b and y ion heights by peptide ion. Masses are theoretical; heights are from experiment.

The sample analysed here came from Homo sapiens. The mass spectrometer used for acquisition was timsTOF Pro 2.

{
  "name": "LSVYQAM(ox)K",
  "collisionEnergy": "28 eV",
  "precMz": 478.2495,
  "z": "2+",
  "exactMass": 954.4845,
  "productMz": [294.148, 365.185, 493.244, 656.307, 755.376, 842.408],
  "y": [6914, 4238, 5762, 10000, 9961, 5967],
  "assignment": ["y2", "y3", "y4", "y5", "y6", "y7"]
}

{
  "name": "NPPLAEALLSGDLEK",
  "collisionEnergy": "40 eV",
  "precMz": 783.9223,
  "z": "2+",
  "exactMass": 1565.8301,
  "productMz": [212.103, 422.240, 493.277, 648.320, 761.404, 919.525, 945.525, 1074.568, 1145.605, 1258.689, 1355.742],
  "y": [6514, 10000, 9805, 5986, 5854, 4146, 4014, 5132, 5986, 1974, 4146],
  "assignment": ["b2", "b4", "b5", "y6", "y7", "b9", "y9", "y10", "y11", "y12", "y13"]
}

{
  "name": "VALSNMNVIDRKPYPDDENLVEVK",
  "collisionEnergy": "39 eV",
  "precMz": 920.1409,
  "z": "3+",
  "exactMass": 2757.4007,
  "productMz": [371.229, 773.393, 801.427, 829.424, 851.444, 1238.113, 1294.655, 1306.655],
  "y": [9927, 9629, 7837, 7388, 10000, 7017, 8506, 7314],
  "assignment": ["b4", "y13^2+", "b14^2+", "b8", "y14^2+", "y21^2+", "y22^2+", "b23^2+"]
}

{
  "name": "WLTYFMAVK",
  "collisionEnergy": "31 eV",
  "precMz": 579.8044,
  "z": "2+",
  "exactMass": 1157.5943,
  "productMz": [246.181, 401.218, 595.327, 758.391, 859.438, 972.522],
  "y": [10000, 9590, 6060, 4883, 6060, 4353],
  "assignment": ["y2", "b3", "y5", "y6", "y7", "y8"]
}

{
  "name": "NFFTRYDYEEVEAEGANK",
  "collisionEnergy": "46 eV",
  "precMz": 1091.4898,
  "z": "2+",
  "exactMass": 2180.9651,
  "productMz": [389.214, 589.294, 666.336, 718.337, 829.399, 1238.554],
  "y": [9912, 9292, 10000, 5576, 7876, 6548],
  "assignment": ["y4", "y6", "b5", "y7", "b6", "y11"]
}

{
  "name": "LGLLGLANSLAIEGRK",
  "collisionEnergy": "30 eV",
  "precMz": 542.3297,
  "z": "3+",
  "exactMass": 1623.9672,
  "productMz": [284.197, 360.235, 397.281, 454.302, 489.278, 529.801, 586.343, 602.362, 614.854, 638.424, 671.396, 673.399, 727.938, 756.449, 786.483, 873.515, 952.583, 987.558, 1058.595, 1228.701],
  "y": [4448, 10000, 5093, 2927, 5894, 3992, 4448, 3955, 7871, 4639, 4600, 6465, 5093, 3689, 2053, 3801, 3916, 8975, 3308, 3081],
  "assignment": ["b3", "y3", "b4", "b5", "y4", "y10^2+", "y11^2+", "y5", "y12^2+", "b7", "y13^2+", "y6", "y14^2+", "y15^2+", "y7", "y8", "b10", "y9", "y10", "y12"]
}

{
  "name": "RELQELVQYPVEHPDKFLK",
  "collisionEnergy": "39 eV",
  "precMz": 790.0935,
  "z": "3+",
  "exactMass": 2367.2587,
  "productMz": [260.197, 385.214, 399.235, 407.265, 434.748, 442.753, 498.777, 527.294, 535.360, 580.309, 605.335, 656.336, 686.867, 747.440, 769.420, 800.430, 811.420, 868.489, 884.499, 917.460, 996.547, 1013.541, 1055.042, 1111.584, 1112.610, 1159.611, 1209.663, 1372.726, 1484.774],
  "y": [7578, 8501, 4758, 9341, 10000, 9692, 7754, 6738, 2600, 8062, 1718, 9341, 7798, 6562, 6475, 6343, 661, 6431, 2335, 6167, 5288, 3833, 4846, 3701, 3391, 5112, 4890, 1101, 5332],
  "assignment": ["y2", "b6^2+", "b3", "y3", "b7^2+", "y7^2+", "b8^2+", "b4", "y4", "b9^2+", "y10^2+", "b5", "y11^2+", "y6", "b6", "y13^2+", "b13^2+", "b7", "y7", "b15^2+", "b8", "y8", "b17^2+", "b18^2+", "y9", "b9", "y10", "y11", "b12"]
}

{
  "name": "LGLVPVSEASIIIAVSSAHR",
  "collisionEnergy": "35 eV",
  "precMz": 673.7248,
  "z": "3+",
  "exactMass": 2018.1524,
  "productMz": [383.265, 480.318, 557.279, 656.347, 720.894, 818.954, 840.469, 925.031, 953.530, 953.541, 953.553, 1224.706],
  "y": [6240, 2147, 7046, 6709, 10000, 8389, 5840, 9800, 6978, 4966, 6709, 6040],
  "assignment": ["b4", "b5", "y5", "y6", "y14^2+", "y16^2+", "y8", "y18^2+", "b10", "y19^2+", "y9", "y12"]
}

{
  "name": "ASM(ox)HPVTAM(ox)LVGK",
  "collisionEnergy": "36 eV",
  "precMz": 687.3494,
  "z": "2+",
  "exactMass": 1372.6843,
  "productMz": [416.287, 443.171, 634.359, 740.340, 811.377, 931.528, 958.412, 1071.496],
  "y": [2607, 3792, 5024, 10000, 474, 8057, 5117, 3508],
  "assignment": ["y4", "b4", "y6", "b7", "b8", "y9", "b9", "b10"]
}

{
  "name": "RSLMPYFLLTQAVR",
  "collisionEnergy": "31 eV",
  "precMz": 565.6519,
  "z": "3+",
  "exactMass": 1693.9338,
  "productMz": [488.265, 574.331, 687.415, 748.381, 800.499, 895.449, 947.567],
  "y": [10000, 7339, 5972, 7266, 7915, 6689, 3596],
  "assignment": ["b4", "y5", "y6", "b6", "y7", "b7", "y8"]
}

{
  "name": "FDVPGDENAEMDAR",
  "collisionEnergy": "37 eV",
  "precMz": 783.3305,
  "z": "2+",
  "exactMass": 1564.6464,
  "productMz": [246.156, 263.103, 362.171, 516.245, 621.266, 631.272, 692.303, 806.346, 935.389, 945.395, 1050.416, 1107.437, 1204.490, 1205.478, 1303.558, 1391.542],
  "y": [5449, 10000, 4438, 2698, 5508, 5000, 5337, 4214, 7583, 4551, 4382, 5337, 3596, 6406, 2135, 2472],
  "assignment": ["y2", "b2", "b3", "b5", "y5", "b6", "y6", "y7", "y8", "b9", "y9", "y10", "y11", "b11", "y12", "b13"]
}

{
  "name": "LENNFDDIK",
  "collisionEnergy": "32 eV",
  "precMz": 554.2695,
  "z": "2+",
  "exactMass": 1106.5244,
  "productMz": [490.251, 637.319, 751.362, 865.405, 961.426, 994.448],
  "y": [5654, 7871, 10000, 8853, 6885, 7295],
  "assignment": ["y4", "y5", "y6", "y7", "b8", "y8"]
}

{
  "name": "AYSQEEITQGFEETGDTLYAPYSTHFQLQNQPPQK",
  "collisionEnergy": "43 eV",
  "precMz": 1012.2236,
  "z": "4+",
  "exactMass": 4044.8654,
  "productMz": [469.277, 708.284, 821.368, 906.955, 922.415, 942.474, 952.521, 1024.005, 1050.474, 1080.547, 1080.580, 1107.495, 1217.095],
  "y": [7471, 4397, 5059, 9517, 6567, 7651, 6929, 6206, 4639, 7407, 8374, 3555, 10000],
  "assignment": ["y4", "b6", "b7", "y15^2+", "b8", "y16^2+", "y8", "y17^2+", "b9", "y18^2+", "y9", "b10", "y21^2+"]
}